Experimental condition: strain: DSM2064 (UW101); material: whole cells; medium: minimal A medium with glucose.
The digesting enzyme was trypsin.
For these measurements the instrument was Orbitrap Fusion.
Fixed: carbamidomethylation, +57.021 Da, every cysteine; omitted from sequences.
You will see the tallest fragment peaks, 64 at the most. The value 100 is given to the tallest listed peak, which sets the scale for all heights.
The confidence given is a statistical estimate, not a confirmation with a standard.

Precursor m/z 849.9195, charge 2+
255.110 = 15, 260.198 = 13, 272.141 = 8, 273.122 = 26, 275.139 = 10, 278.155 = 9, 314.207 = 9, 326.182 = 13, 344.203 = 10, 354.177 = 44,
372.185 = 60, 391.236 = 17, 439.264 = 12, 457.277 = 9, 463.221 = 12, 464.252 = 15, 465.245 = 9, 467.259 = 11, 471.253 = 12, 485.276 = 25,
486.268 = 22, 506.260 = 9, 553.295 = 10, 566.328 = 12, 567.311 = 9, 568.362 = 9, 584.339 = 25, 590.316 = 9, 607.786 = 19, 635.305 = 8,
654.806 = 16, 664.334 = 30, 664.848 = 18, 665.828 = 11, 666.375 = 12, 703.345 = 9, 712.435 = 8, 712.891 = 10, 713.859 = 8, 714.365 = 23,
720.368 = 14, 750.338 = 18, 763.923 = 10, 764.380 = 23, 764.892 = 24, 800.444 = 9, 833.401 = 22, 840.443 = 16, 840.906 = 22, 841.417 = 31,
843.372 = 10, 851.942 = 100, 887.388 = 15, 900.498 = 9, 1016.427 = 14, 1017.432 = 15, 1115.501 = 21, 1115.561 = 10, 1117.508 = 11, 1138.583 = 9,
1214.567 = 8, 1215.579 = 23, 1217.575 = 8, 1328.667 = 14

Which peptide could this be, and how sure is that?
GNTVIVVEHDEDIMK (very high)

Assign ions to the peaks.
y2 278.155
y3 391.236
y4 506.260
y5 635.305
y6 750.338
y7 887.388
y8 1016.427
y9 1115.501
y10 1214.567
y10(2+) 607.786
y11(2+) 664.334
y12(2+) 713.859
y13(2+) 764.380
b3 273.122
b4 372.185
b5 485.276
b6 584.339
b12(2+) 654.806
b3-H2O 255.110
b4-H2O 354.177
b5-H2O 467.259
b6-H2O 566.328
b6-NH3 567.311
b7-NH3 666.375
a5 457.277
p-H2O(2+) 840.906
p-NH3(2+) 841.417
int TVI 314.207
int VVEH 465.245
y8 iso1 1017.432

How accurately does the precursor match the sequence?
A theoretical m/z of 849.9220 puts the error at -2.9 ppm.